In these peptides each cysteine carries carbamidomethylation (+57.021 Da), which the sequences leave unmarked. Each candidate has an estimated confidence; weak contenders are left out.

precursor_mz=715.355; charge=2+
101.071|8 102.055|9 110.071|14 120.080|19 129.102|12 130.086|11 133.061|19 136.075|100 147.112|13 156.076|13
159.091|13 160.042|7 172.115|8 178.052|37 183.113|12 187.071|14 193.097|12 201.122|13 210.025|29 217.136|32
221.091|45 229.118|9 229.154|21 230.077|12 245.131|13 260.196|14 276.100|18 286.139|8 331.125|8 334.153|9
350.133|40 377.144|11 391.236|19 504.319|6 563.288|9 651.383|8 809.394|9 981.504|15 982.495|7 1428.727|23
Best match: YGEVTNDFIMLK (prob. 0.99)
Modified residues: none; Theoretical neutral mass: 1428.6959 Da; Share of listed intensity explained: 65%; Bonds covered: 8 of 11; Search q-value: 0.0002; Neutral mass: 1428.695 Da; Residues whose order the peaks leave open: Y1-G2, T5-D7
Fragment matches: {"102.055": "immonium E", "120.080": "immonium F", "129.102": "y1-H2O", "130.086": "y1-NH3", "136.075": "immonium Y", "147.112": "y1", "183.113": "VT-H2O internal", "187.071": "GE internal", "193.097": "a2", "201.122": "VT internal", "217.136": "IM-CO internal", "221.091": "b2", "229.118": "EV internal", "230.077": "ND internal", "245.131": "IM internal", "260.196": "y2", "286.139": "GEV internal", "331.125": "TND internal", "350.133": "b3", "377.144": "NDF internal", "391.236": "y3", "504.319": "y4", "651.383": "y5", "981.504": "y8"}

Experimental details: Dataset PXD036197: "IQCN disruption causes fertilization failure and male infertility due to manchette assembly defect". The sample was obtained from Mus musculus. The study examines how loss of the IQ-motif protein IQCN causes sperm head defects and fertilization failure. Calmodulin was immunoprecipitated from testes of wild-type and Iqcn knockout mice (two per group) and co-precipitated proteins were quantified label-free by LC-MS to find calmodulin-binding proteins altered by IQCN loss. Experimental condition: strain: C57BL/6J; material: testis; time: 8 weeks of age; extract: calmodulin immunoprecipitation eluate. Enzymatic digestion was performed using trypsin. MS instrument: Q Exactive HF. Processing: isotope clusters collapsed and converted to charge 1; other peaks left as measured.